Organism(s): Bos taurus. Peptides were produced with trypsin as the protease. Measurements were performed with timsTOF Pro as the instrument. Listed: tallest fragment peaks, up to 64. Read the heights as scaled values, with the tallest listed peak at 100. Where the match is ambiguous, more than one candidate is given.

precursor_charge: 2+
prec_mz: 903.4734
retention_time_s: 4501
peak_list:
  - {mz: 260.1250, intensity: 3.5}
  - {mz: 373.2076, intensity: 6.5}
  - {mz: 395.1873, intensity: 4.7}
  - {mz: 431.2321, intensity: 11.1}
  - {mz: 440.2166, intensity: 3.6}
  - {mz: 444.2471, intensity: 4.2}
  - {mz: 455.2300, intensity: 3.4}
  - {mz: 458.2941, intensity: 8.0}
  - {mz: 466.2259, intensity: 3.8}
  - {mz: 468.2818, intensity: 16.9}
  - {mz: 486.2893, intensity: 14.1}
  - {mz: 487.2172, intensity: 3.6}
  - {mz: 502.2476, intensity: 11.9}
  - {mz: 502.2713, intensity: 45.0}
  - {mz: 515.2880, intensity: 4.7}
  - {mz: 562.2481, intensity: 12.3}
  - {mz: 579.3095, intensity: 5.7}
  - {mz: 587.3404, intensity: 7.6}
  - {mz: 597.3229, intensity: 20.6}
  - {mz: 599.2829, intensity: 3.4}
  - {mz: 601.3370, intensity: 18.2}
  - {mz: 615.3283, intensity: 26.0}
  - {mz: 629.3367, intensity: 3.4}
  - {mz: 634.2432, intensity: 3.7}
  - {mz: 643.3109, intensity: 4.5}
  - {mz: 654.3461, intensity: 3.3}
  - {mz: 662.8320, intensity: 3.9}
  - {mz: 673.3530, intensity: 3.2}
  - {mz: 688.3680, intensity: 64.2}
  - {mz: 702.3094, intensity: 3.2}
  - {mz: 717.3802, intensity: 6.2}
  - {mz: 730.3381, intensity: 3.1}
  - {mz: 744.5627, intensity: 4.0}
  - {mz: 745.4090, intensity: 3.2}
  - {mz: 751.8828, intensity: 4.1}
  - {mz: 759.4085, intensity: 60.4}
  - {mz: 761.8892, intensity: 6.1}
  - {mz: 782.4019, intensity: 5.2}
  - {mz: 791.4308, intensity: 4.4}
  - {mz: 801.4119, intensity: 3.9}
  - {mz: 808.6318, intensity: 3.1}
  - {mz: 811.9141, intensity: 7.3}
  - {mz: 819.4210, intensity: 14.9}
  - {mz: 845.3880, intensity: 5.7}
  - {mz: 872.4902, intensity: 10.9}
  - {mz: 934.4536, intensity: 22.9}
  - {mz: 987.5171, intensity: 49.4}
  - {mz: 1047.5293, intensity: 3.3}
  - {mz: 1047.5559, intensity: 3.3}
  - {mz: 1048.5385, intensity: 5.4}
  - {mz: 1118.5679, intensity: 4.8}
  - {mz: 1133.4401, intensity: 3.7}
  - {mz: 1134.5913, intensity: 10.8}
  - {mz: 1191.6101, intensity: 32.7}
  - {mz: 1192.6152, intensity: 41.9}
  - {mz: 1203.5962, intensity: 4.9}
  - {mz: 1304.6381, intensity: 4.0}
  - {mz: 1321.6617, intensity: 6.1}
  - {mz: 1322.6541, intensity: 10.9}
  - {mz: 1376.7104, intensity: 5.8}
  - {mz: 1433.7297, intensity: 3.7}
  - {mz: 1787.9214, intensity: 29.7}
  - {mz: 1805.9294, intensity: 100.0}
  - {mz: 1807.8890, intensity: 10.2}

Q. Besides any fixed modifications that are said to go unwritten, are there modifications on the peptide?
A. None.

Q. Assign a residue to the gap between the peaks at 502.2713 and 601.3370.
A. The gap is 99.0657, which matches valine (V), residue mass 99.0684.

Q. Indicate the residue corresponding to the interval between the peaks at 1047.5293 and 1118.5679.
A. A difference of 71.0386 is observed; it matches alanine (A), residue mass 71.0371.

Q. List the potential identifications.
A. LATSLEGFDIASVAQQR - confident

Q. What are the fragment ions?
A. 1805.9294 -> precursor+, 688.3680 -> y6+, 759.4085 -> y7+, 987.5171 -> y9+, 502.2713 -> y4+, 1192.6152 -> y11+ iso1, 1191.6101 -> y11+, 615.3283 -> b6+, 934.4536 -> b9+, 597.3229 -> b6-H2O+, 601.3370 -> y5+, 468.2818 -> b5-H2O+, 819.4210 -> b8+, 486.2893 -> b5+, 431.2321 -> y3+, 872.4902 -> y8+, 1134.5913 -> y10+, 458.2941 -> a5+, 587.3404 -> a6+, 373.2076 -> b4+, 717.3802 -> y13++, 1118.5679 -> b11+, 791.4308 -> a8+, 751.8828 -> y14-H2O++, 801.4119 -> b8-H2O+, 1433.7297 -> y13+, 260.1250 -> int ATS, 654.3461 -> b7-H2O+, 1047.5293 -> b10+

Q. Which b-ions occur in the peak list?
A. b4, b5, b6, b8, b9, b10 and b11.